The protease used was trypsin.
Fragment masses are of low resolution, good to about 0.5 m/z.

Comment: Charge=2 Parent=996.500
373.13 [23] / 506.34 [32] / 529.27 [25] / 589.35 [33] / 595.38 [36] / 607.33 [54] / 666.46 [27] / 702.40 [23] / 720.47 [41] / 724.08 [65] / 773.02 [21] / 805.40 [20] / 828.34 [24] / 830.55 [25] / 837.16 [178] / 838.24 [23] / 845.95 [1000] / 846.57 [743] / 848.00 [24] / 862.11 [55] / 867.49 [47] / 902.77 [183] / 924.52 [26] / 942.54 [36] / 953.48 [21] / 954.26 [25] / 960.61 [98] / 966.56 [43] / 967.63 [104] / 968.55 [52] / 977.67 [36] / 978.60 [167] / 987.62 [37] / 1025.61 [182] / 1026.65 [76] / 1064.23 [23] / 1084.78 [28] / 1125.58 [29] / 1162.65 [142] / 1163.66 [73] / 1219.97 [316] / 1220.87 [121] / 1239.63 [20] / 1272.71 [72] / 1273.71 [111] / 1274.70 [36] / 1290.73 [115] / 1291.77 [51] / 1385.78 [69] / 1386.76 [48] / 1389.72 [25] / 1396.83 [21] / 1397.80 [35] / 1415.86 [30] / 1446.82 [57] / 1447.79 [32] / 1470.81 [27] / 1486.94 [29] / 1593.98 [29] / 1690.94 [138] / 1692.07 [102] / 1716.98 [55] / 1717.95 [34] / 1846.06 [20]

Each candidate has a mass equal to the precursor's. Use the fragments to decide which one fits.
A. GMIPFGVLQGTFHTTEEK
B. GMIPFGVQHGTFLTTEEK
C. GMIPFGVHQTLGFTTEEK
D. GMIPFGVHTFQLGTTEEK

B, which is GMIPFGVQHGTFLTTEEK. The b and y ion matches total 17 for A, 23 for B, 18 for C and 16 for D.

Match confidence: confident
Annotated peaks: 506.34 (y4), 589.35 (y5-H2O), 607.33 (y5), 720.47 (y6), 724.08 (y13²⁺), 830.55 (b8), 837.16 (y15-H2O²⁺), 845.95 (y15²⁺), 867.49 (y7), 902.77 (y16²⁺), 967.63 (b9), 987.62 (prec-H2O²⁺), 1025.61 (y9), 1026.65 (y9 isotope), 1125.58 (b11), 1162.65 (y10), 1163.66 (y10 isotope), 1273.71 (y11-NH3), 1274.70 (y11-NH3 isotope), 1290.73 (y11), 1291.77 (y11 isotope), 1385.78 (b13), 1386.76 (b13 isotope), 1389.72 (y12), 1446.82 (y13), 1447.79 (y13 isotope), 1486.94 (b14), 1593.98 (y14), 1690.94 (y15), 1692.07 (y15 isotope), 1716.98 (b16), 1717.95 (b16 isotope), 1846.06 (b17)